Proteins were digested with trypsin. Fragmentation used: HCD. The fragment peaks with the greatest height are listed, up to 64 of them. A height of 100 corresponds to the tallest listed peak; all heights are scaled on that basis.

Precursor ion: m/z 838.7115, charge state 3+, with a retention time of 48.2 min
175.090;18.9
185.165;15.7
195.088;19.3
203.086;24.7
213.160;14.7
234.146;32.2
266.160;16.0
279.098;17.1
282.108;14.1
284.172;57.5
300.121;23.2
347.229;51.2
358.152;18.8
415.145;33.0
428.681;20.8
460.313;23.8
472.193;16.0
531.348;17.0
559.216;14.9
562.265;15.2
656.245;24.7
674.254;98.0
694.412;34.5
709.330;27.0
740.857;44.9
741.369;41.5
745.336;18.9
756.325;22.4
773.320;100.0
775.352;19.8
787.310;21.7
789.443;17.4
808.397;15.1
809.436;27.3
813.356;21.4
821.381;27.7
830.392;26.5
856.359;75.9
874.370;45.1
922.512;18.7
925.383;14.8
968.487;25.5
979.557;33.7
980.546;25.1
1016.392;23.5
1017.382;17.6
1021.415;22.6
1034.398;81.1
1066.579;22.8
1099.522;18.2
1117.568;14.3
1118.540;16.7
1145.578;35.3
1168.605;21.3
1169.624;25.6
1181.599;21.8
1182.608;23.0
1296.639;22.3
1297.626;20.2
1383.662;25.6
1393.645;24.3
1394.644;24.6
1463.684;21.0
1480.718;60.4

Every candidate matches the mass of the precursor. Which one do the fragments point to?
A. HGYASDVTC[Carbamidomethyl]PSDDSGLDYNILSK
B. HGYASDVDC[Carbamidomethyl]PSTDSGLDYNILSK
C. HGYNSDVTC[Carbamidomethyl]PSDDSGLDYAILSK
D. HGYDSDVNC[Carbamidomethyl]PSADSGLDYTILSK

C fits best. Tally of matched b and y ions: 5 for A, 5 for B, 22 for C and 5 for D.

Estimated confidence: 99%
Assigned peaks: 773.320: b7, 674.254: b6, 1034.398: b9, 856.359: b8-H2O, 1480.718: y14, 347.229: y3, 874.370: b8, 740.857: y14²⁺, 694.412: y6, 979.557: y9, 415.145: internal PSDD, 234.146: y2, 809.436: y7, 1383.662: y13, 656.245: b6-H2O, 460.313: y4, 1016.392: b9-H2O, 300.121: internal PSD, 1182.608: y11 M+1, 1066.579: y10, 1296.639: y12, 1181.599: y11, 1463.684: y14-NH3, 428.681: b8-H2O²⁺, 195.088: b2, 358.152: b3, 922.512: y8, 1017.382: b9-NH3, 279.098: internal DY, 531.348: y5, 472.193: b4, 559.216: b5, 282.108: internal PSD-H2O